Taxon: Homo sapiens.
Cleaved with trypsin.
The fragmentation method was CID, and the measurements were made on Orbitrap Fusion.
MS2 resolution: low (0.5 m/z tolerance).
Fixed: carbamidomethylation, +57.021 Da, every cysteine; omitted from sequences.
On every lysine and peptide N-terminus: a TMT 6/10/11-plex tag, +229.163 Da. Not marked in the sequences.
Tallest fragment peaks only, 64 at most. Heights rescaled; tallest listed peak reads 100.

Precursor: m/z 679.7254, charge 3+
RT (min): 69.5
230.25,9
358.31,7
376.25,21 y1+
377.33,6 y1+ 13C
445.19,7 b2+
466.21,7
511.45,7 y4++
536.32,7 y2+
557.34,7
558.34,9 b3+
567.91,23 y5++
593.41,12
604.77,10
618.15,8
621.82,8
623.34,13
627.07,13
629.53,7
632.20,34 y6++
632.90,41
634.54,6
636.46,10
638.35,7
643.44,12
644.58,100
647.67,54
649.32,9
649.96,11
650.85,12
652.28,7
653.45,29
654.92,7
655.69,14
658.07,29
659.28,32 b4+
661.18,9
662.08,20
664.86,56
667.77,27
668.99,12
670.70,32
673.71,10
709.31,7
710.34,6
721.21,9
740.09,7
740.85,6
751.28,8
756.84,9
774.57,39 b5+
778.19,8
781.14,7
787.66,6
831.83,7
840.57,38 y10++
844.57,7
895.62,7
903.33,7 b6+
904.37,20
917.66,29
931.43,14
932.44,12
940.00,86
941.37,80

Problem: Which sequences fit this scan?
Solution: QSITDELKQCK - 99%

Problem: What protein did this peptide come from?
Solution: Sarcolemmal membrane-associated protein (SLMAP, Q14BN4), residues 776 to 786.

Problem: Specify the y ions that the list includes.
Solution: y1, y2, y4, y5, y6 and y10.

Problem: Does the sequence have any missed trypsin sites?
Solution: 1 skipped, after K8.